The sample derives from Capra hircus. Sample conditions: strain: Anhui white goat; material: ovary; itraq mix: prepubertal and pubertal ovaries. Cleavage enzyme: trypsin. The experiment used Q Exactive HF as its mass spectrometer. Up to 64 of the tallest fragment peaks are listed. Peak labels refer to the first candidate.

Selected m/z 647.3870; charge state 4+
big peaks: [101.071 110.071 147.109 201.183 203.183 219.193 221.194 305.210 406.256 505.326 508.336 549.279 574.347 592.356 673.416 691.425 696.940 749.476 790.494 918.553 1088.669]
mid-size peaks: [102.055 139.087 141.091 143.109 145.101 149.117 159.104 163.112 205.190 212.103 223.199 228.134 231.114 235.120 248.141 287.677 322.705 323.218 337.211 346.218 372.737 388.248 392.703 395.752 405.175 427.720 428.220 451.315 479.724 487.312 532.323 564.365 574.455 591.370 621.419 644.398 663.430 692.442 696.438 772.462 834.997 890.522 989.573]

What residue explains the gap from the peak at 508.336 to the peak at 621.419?
The distance between the peaks is 113.083, which fits the residue mass of leucine or isoleucine (L/I), 113.084.

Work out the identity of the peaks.
451.315 y1+, 508.336 y2+, 621.419 y3+, 749.476 y5+, 696.940 y8++, 834.997 y10++, 406.256 b1+, 505.326 b2+, 592.356 b3+, 691.425 b4+, 790.494 b5+, 918.553 b6+, 989.573 y13-NH3++, 487.312 b2-H2O+, 574.347 b3-H2O+, 673.416 b4-H2O+, 564.365 a3+, 663.430 a4+, 212.103 int(PN), 228.134 int(VQ), 405.175 int(QFE), 644.398 int(PNK[iTRAQ8plex]), 772.462 int(PNK[iTRAQ8plex]GA), 101.071 imm(Q), 102.055 imm(E), 305.210 intact tag

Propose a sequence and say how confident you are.
[iTRAQ8plex]-TVSVVQFEPNK[iTRAQ8plex]GAIGK[iTRAQ8plex]
Match confidence: high

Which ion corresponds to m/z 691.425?
At m/z 691.425 the ion is b4+, which denotes the first 4 residues (TVSV), charge 1+.

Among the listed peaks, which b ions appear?
b1, b2, b3, b4, b5 and b6.

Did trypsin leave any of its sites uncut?
Missed after K11; count 1.

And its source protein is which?
Glycine--tRNA ligase (GARS1, A0A452EXW8), residues 588 to 603.